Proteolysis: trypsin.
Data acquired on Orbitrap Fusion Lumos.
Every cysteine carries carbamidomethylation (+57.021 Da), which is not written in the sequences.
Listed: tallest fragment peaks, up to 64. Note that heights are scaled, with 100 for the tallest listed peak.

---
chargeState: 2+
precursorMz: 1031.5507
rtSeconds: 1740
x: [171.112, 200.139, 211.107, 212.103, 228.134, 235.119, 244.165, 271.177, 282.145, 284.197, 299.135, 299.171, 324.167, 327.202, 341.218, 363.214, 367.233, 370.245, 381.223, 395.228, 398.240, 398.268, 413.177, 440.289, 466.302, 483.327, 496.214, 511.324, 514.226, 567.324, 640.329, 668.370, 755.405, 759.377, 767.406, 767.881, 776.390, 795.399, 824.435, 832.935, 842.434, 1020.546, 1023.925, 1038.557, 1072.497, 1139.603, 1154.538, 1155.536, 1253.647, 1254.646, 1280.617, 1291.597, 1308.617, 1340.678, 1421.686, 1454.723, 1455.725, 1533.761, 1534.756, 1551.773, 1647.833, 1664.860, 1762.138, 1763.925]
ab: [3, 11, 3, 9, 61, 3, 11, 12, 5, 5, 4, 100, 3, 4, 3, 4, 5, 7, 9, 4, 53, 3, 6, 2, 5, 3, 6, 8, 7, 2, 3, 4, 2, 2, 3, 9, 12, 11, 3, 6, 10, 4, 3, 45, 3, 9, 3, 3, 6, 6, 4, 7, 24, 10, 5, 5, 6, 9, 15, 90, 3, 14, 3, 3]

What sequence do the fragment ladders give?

Charge 2+ and m/z 1031.5507 put the neutral mass of the precursor at 2061.087 Da.

Beginning at water plus a proton (19.018), read the y ions from the C-terminus:
y2 244.165: +225.147 = a gap (could be K + P, in either order)
y3 381.223: +137.058 = H
y5 567.324: +186.101 = a gap (could be S + V, in either order)
y6 668.370: +101.046 = T
y7 755.405: +87.035 = S
y8 842.434: +87.029 = S
y10 1038.557: +196.123 = a gap (could be P + V, in either order)
y11 1139.603: +101.046 = T
y12 1253.647: +114.044 = N
y13 1340.678: +87.031 = S
y14 1454.723: +114.045 = N
y15 1551.773: +97.050 = P
y16 1664.860: +113.087 = L/I
y17 1763.925: +99.065 = V
From the end of the y ladder to the whole peptide (MH+): 298.17 = an unread stretch

Take a proton (1.007) as the start and read the b series from the N-terminus:
b2 228.134: +227.127 = a gap (could be A + R, or L/I + N, or Q + V, in either order)
b3 299.171: +71.037 = A
b4 398.240: +99.069 = V
b5 511.324: +113.084 = L/I

Partial sequence: <227.127>AVLPNSNT<196.123>SST<186.101>H<225.147>. Leu and Ile weigh the same, so both are written L.

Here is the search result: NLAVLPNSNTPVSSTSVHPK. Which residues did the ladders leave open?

Gap 227.127 -> NL (227.127)
Gap 196.123 -> PV (196.121)
Gap 186.101 -> SV (186.100)
Gap 225.147 -> PK (225.148)
The whole peptide comes to 2061.085 Da, against 2061.087 measured.

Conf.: secure
Peak annotations:
  171.112 int AV
  200.139 a2
  211.107 b2-NH3
  212.103 int PN
  228.134 b2
  235.119 int HP
  244.165 y2
  271.177 a3
  282.145 b3-NH3
  284.197 int LAV
  299.135 int PNS
  299.171 b3
  324.167 int SVH
  363.214 y3-H2O
  370.245 a4
  381.223 y3
  398.240 b4
  413.177 int PNSN
  483.327 a5
  511.324 b5
  514.226 int PNSNT
  567.324 y5
  668.370 y6
  755.405 y7
  767.881 y15-NH3^2
  776.390 y15^2
  832.935 y16^2
  842.434 y8
  1020.546 y10-H2O
  1038.557 y10
  1139.603 y11
  1253.647 y12
  1254.646 y12 M+1
  1340.678 y13
  1454.723 y14
  1455.725 y14 M+1
  1533.761 y15-H2O
  1534.756 y15-NH3
  1551.773 y15
  1647.833 y16-NH3
  1664.860 y16
  1763.925 y17